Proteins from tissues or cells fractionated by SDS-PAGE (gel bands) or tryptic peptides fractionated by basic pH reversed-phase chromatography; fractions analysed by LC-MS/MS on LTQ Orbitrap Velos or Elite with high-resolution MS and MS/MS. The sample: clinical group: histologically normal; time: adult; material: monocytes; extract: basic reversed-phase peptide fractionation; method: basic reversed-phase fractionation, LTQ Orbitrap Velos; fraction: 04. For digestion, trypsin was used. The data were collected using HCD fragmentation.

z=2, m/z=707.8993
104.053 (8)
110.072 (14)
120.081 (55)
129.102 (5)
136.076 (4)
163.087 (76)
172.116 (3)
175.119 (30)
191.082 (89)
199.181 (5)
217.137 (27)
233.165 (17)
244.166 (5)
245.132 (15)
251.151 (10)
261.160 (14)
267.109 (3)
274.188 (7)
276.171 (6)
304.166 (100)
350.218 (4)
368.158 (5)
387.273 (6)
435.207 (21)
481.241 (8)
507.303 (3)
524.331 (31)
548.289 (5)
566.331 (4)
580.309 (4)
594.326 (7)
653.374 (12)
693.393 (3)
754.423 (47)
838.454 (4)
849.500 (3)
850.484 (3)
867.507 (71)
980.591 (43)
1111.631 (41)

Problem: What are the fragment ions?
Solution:
mz,ion
175.119,y1 +R
274.188,y2 +V
387.273,y3 +L
524.331,y4 +H
653.374,y5 +E
754.423,y6 +T
867.507,y7 +L
980.591,y8 +I
1111.631,y9 +M
191.082,b1 +[Carbamyl]-F
304.166,b2 +I
435.207,b3 +M
548.289,b4 +I
507.303,y4-NH3
849.500,y7-H2O
850.484,y7-NH3
163.087,a1
276.171,a2
217.137,IM-CO internal
245.132,IM internal
251.151,HL internal
267.109,EH internal
350.218,HLV internal
368.158,TEH internal
481.241,LTEH internal
104.053,Imm-M
110.072,Imm-H
120.081,Imm-F

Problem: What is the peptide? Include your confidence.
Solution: [Carbamyl]-FIMILTEHLVR (confident)